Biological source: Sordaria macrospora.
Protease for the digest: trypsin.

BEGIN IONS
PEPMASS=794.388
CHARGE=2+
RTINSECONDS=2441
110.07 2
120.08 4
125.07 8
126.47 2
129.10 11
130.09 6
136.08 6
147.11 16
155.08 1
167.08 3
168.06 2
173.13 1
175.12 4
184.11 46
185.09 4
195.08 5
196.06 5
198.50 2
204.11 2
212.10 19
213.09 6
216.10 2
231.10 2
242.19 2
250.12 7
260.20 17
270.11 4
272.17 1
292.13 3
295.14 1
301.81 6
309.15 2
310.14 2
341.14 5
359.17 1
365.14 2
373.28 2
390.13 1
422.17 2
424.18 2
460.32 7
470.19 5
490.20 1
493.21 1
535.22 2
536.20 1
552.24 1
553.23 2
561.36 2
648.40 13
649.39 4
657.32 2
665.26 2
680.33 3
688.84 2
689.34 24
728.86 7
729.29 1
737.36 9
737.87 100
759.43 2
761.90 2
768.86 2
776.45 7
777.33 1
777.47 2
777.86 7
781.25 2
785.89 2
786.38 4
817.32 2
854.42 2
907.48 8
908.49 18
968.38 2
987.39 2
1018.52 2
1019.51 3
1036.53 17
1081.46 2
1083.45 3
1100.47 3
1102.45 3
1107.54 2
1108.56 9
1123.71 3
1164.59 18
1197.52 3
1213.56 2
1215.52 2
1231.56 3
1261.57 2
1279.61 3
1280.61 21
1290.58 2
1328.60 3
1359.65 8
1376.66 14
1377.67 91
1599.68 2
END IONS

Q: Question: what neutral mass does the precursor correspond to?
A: 1586.761 Da, obtained as 2 × (m/z − 1.00728).

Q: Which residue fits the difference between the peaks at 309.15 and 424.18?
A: The gap is 115.03, which matches asparagine (N) with deamidation, residue mass 115.03.

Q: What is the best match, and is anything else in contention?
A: NPPN(deam)GAEMQSTSILK, 99%

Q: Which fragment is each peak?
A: 184.11 = a2, 212.10 = b2, 1164.59 = y11, 260.20 = y2, 1036.53 = y9, 147.11 = y1, 1376.66 = y13, 648.40 = y6, 129.10 = y1-H2O, 737.36 = y14²⁺, 1359.65 = y13-NH3, 907.48 = y8, 728.86 = y14-NH3²⁺, 776.45 = y7, 460.32 = y4, 130.09 = y1-NH3, 470.19 = internal PN(deam)GAE, 341.14 = internal PN(deam)GA, 195.08 = b2-NH3, 270.11 = internal PN(deam)G, 1279.61 = y12, 1019.51 = y9-NH3, 292.13 = b3-NH3, 1328.60 = b13, 680.33 = y13-NH3²⁺, 310.14 = internal PPN(deam), 242.19 = y2-H2O, 785.89 = prec-NH3²⁺, 759.43 = y7-NH3, 535.22 = b6-NH3, 424.18 = b4, 309.15 = b3, 373.28 = y3, 561.36 = y5, 1018.52 = y9-H2O, 688.84 = y13²⁺, 552.24 = b6

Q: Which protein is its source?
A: Flavin-nucleotide-binding protein (SMACR_03861, A0A8S8ZK57), residues 164 to 178.

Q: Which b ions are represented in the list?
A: b2, b3, b4, b6 and b13.